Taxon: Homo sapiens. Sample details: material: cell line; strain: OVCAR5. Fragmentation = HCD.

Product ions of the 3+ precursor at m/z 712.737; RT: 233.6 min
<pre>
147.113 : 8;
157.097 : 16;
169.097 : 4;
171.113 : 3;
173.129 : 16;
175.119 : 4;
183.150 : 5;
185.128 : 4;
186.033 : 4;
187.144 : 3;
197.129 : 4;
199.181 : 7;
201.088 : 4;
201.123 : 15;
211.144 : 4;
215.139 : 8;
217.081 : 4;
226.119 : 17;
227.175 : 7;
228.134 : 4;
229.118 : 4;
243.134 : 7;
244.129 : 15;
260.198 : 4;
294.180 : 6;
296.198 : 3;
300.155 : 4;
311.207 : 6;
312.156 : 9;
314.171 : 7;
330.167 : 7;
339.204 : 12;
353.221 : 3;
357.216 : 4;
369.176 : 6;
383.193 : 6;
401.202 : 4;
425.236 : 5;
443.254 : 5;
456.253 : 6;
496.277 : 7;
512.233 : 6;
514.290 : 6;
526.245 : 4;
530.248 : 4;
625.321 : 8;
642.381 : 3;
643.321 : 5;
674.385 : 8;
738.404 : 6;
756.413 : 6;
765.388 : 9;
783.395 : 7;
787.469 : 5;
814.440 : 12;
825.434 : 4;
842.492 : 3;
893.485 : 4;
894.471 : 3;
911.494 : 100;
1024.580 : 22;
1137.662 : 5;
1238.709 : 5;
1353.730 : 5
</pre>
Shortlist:
1. GVSLLEALDTILPPTRPTDK (confident, 99%)
PTMs: none
Monoisotopic mass: 2135.1838 Da
Intensity explained: 72%
Backbone bonds with an ion: 10 of 19
Organism: Homo sapiens
Peak annotations: 147.113 y1; 157.097 b2; 173.129 internal SL-CO; 183.150 internal LP-CO; 185.128 internal AL; 187.144 internal TI-CO; 197.129 internal TI-H2O; 199.181 internal LL-CO; 201.088 internal EA; 201.123 internal SL; 211.144 internal LP; 215.139 internal TI; 217.081 internal DT; 226.119 b3-H2O; 227.175 internal LL; 229.118 internal LD; 243.134 internal LE; 244.129 b3; 300.155 internal ALD; 312.156 internal LDT-H2O; 314.171 internal LEA; 330.167 internal LDT; 339.204 b4-H2O; 357.216 b4; 401.202 internal ALDT; 443.254 internal SLLE; 456.253 y8²⁺; 814.440 y7; 825.434 y15-NH3²⁺; 893.485 y8-H2O; 894.471 y8-NH3; 911.494 y8; 1024.580 y9; 1137.662 y10; 1238.709 y11; 1353.730 y12